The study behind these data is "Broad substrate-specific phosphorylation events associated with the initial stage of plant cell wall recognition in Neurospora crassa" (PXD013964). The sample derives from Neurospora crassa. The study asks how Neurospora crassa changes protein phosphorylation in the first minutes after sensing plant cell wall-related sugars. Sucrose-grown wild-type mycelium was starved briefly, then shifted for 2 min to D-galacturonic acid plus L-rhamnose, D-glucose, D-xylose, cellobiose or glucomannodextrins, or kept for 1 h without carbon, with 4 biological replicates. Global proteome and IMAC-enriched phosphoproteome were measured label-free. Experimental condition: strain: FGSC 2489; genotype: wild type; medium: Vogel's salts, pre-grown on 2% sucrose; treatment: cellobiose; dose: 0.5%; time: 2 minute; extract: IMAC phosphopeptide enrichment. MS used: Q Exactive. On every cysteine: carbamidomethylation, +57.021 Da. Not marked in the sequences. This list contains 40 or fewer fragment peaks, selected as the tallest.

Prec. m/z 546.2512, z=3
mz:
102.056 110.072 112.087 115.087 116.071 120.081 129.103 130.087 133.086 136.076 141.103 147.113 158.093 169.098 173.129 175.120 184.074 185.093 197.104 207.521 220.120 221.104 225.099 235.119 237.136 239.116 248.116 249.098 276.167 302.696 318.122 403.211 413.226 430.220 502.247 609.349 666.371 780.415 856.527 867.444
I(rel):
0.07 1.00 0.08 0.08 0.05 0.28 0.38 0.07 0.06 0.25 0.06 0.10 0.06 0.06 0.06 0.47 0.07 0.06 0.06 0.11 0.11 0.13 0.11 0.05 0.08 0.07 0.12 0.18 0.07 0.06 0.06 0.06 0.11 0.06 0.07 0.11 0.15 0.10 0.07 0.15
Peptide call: QHSIS[+79.9663]HSNGPVHTR
How sure: uncertain
Other contenders: QHS[+79.9663]ISHSNGPVHTR, uncertain
Observed mass: 1635.732 Da
Annotation, taking the likeliest candidate: y1 at 175.120, y2 at 276.167, y3 at 413.226, y5 at 609.349, y6 at 666.371, y7 at 780.415, y8 at 867.444, y1-NH3 at 158.093, b2-H2O at 248.116, b2-NH3 at 249.098, internal-HS-CO at 197.104, internal-HT-H2O at 221.104, internal-HS at 225.099, internal-VH at 237.136, internal-HT at 239.116, imm. H at 110.072, imm. R-NH3 at 112.087